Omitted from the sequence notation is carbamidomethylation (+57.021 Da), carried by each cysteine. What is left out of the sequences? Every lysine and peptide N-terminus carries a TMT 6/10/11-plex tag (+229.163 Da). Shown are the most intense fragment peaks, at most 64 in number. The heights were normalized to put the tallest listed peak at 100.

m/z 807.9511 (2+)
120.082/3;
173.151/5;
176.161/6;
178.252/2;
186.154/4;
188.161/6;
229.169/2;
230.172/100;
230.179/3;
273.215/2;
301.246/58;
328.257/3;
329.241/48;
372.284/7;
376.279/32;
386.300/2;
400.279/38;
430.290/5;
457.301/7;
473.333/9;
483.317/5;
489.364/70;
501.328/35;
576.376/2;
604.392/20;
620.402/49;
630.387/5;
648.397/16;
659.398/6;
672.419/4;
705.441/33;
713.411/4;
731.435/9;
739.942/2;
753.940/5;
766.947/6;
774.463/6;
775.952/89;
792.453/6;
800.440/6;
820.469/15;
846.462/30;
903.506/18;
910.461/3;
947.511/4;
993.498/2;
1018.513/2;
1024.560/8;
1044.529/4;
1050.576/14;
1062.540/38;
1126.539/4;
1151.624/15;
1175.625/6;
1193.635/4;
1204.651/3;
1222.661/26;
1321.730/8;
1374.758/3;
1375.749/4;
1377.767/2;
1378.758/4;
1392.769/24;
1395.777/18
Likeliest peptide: VATFM(ox)DTDLK (99%)
PTMs: oxidation on M5; Molecular formula: C66[13C]8H121N13[15N]2O22S; Monoisotopic mass: 1613.8740 Da; Error: +8.4 ppm; Intensity explained: 82%; Backbone bonds with an ion: 9 of 9; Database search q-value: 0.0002; Source protein: 4Fe-4S ferredoxin, iron-sulphur binding, conserved site (Dhaf_3777, B8FRN3); Protein positions: 178-187; Residues the ladder does not order: none
Peaks accounted for:
120.082	immonium F
230.172	intact tag
301.246	a1
329.241	b1
372.284	a2
376.279	y1
400.279	b2
473.333	a3
483.317	b3-H2O
489.364	y2
501.328	b3
604.392	y3
620.402	a4
630.387	b4-H2O
648.397	b4
705.441	y4
731.435	b5-CH4SO
775.952	prec-CH4SO(2+)
820.469	y5
846.462	b6-CH4SO
903.506	y6-CH4SO
910.461	b6
947.511	b7-CH4SO
993.498	b7-H2O
1050.576	y7-CH4SO
1062.540	b8-CH4SO
1126.539	b8
1151.624	y8-CH4SO
1175.625	b9-CH4SO
1222.661	y9-CH4SO

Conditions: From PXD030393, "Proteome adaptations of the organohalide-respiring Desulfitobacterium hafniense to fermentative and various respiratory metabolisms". Organism of origin: Desulfitobacterium hafniense DCB-2. Sample conditions: strain: DCB-2; material: cells; extract: OFF-Gel peptide fraction; fraction: 01. Protease used: trypsin. These are HCD spectra acquired on Orbitrap Fusion Lumos.